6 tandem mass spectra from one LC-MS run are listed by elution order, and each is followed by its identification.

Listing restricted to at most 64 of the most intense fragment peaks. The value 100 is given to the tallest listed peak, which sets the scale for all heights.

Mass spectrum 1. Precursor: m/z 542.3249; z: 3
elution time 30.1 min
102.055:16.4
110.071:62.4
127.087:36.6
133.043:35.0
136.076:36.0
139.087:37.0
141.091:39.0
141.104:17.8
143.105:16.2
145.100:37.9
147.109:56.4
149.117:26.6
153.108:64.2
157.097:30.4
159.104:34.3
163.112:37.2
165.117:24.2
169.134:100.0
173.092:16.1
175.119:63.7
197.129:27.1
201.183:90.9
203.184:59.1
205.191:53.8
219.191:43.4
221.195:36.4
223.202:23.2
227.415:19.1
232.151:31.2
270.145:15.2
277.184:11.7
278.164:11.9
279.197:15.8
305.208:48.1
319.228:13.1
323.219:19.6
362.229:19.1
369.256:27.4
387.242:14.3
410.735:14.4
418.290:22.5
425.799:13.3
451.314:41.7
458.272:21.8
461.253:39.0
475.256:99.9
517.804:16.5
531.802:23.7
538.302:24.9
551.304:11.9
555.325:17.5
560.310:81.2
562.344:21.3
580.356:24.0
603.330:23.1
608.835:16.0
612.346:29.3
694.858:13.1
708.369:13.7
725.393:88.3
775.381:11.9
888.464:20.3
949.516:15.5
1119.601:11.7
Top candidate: [+304.2054]-K[+304.2054]IGDTPMVR, highly likely, 90%
Theoretical neutral mass: 1623.9592 Da | Explained intensity: 9%
Assignments: y1 (175.119), b1²⁺ (369.256), b2²⁺ (425.799), b5²⁺ (562.344), y5 (603.330), y7 (775.381), y8 (888.464)

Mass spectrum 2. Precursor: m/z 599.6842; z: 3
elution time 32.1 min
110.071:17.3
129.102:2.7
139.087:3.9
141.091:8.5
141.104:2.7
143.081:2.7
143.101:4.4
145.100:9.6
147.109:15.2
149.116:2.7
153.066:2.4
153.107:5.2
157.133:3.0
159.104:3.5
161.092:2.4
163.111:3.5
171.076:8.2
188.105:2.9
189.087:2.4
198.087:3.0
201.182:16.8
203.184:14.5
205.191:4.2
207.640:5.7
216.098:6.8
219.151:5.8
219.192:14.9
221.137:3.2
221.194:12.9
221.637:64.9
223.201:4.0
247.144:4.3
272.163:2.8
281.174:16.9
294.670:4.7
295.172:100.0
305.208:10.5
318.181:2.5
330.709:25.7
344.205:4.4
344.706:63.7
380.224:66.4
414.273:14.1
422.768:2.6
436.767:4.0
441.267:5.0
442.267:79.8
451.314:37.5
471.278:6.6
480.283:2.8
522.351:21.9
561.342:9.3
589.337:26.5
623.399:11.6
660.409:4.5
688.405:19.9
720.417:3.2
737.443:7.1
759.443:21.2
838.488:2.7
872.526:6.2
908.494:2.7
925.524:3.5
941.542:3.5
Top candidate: [+304.2054]-HFVALSTNTAK[+304.2054], almost certain, 99%
Theoretical neutral mass: 1796.0406 Da | Explained intensity: 75%
Assignments: Imm-H (110.071), internal ST-CO (161.092), internal ST-H2O (171.076), internal ST (189.087), internal TN-H2O (198.087), internal TN (216.098), b1²⁺ (221.637), internal FV (247.144), b2²⁺ (295.172), cleaved tag (305.208), internal FVA (318.181), b3²⁺ (344.706), b4²⁺ (380.224), a1 (414.273), b5²⁺ (436.767), b1 (442.267), y1 (451.314), b6-H2O²⁺ (471.278), b6²⁺ (480.283), y2 (522.351), a2 (561.342), b2 (589.337), y3 (623.399), a3 (660.409), b3 (688.405), y4-NH3 (720.417), y4 (737.443), b4 (759.443), y5 (838.488), b5 (872.526), y6-NH3 (908.494), y6 (925.524), b6-H2O (941.542)

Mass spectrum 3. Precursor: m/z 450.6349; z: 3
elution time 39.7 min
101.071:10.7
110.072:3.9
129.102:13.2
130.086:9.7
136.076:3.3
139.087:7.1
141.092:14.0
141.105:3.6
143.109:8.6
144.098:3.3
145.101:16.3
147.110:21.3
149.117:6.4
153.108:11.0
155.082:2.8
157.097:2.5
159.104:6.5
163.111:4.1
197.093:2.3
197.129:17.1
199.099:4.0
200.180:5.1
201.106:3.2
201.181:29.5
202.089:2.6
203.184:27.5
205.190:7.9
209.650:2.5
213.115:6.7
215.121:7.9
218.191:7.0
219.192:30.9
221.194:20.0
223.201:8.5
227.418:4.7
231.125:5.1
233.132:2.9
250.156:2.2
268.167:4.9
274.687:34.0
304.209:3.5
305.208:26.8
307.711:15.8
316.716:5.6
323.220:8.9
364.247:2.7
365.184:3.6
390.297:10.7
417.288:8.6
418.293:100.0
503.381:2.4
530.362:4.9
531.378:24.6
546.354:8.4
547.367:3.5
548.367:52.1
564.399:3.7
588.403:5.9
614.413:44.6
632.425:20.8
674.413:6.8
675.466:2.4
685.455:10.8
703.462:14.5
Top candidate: [+304.2054]-IITAVPK[+304.2054], highly likely, 95%
Theoretical neutral mass: 1348.8903 Da | Explained intensity: 46%
Assignments: internal VP (197.129), y2²⁺ (274.687), cleaved tag (305.208), a1 (390.297), b1 (418.293), a2 (503.381), b2 (531.378), y2 (548.367), b3-H2O (614.413), b3 (632.425), a4 (675.466), b4-H2O (685.455), b4 (703.462)

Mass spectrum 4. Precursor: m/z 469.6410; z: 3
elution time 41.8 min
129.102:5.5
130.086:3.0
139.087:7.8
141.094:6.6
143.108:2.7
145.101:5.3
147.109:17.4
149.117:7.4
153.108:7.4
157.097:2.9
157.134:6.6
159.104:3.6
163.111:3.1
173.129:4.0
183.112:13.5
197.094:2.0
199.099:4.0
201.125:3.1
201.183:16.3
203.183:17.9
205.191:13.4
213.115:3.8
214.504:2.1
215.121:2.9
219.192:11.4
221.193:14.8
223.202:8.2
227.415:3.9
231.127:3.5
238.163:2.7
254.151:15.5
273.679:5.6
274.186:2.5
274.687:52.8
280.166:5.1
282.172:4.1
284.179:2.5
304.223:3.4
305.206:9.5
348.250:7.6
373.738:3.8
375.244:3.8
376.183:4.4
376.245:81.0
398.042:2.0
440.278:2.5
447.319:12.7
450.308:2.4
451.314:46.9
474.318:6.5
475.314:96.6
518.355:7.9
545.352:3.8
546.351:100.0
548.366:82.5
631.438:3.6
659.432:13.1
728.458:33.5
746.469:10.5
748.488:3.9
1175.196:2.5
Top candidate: [+304.2054]-AVAISLPK[+304.2054], almost certain, 99%
Theoretical neutral mass: 1405.9118 Da | Explained intensity: 66%
Assignments: y2²⁺ (274.687), a1 (348.250), b1 (376.245), a2 (447.319), y1 (451.314), b2 (475.314), a3 (518.355), b3 (546.351), y2 (548.366), a4 (631.438), b4 (659.432), b5-H2O (728.458), b5 (746.469), y4 (748.488)

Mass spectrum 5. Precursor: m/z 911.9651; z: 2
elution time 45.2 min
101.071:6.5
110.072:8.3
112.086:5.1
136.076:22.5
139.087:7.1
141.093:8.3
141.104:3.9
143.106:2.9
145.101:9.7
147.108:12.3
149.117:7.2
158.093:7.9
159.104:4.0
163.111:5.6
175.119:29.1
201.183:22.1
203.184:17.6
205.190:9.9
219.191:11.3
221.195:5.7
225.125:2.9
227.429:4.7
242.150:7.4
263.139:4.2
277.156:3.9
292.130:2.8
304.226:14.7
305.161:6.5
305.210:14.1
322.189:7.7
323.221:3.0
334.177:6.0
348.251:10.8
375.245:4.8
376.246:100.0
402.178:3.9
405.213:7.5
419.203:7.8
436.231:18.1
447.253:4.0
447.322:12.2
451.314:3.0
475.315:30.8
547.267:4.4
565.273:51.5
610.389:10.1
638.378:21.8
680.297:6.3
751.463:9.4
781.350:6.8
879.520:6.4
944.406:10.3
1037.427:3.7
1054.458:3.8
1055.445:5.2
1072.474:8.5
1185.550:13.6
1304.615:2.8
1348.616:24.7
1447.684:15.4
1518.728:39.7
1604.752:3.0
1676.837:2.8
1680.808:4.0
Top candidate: [+304.2054]-AVYLQYTDENFR, almost certain, 99%
Theoretical neutral mass: 1821.9204 Da | Explained intensity: 68%
Assignments: Imm-Q (101.071), Imm-R-NH3 (112.086), Imm-Y (136.076), y1-NH3 (158.093), y1 (175.119), internal LQ (242.150), internal VY (263.139), internal YL (277.156), internal QY (292.130), y2-NH3 (305.161), cleaved tag (305.210), y2 (322.189), a1 (348.251), b1 (376.246), internal YLQ (405.213), y3-NH3 (419.203), y3 (436.231), a2 (447.322), b2 (475.315), y4-H2O (547.267), y4 (565.273), a3 (610.389), b3 (638.378), y5 (680.297), b4 (751.463), y6 (781.350), b5 (879.520), y7 (944.406), y8-H2O (1054.458), y8-NH3 (1055.445), y8 (1072.474), y9 (1185.550), y10 (1348.616), y11 (1447.684)

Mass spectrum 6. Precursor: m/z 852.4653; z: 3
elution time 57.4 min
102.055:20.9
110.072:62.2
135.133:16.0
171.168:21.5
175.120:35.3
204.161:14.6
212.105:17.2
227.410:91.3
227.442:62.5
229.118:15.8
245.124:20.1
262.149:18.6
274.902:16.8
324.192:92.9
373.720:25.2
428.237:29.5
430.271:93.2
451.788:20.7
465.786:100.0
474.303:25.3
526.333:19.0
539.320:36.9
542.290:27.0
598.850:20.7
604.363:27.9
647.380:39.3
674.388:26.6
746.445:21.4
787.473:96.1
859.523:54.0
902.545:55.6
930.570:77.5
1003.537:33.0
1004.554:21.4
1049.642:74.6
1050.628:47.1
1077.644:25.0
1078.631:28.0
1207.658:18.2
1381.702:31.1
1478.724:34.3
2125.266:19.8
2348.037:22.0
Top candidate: [+304.2054]-RADVLAFPSSGFTDLAEIVSR, almost certain, 99%
Theoretical neutral mass: 2554.3698 Da | Explained intensity: 60%
Assignments: Imm-E (102.055), y1 (175.120), internal DL (229.118), y2-NH3 (245.124), y2 (262.149), b3²⁺ (324.192), b4²⁺ (373.720), b5²⁺ (430.271), b6²⁺ (465.786), y4 (474.303), b7²⁺ (539.320), b3 (647.380), y6 (674.388), b4 (746.445), y7 (787.473), b5 (859.523), b6 (930.570), y9 (1003.537), a7 (1049.642), b7 (1077.644), y13 (1381.702), y14 (1478.724)

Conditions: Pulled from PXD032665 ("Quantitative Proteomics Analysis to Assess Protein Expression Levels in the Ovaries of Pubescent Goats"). Source species: Capra hircus. Protein cleavage by trypsin. Instrument | Q Exactive HF.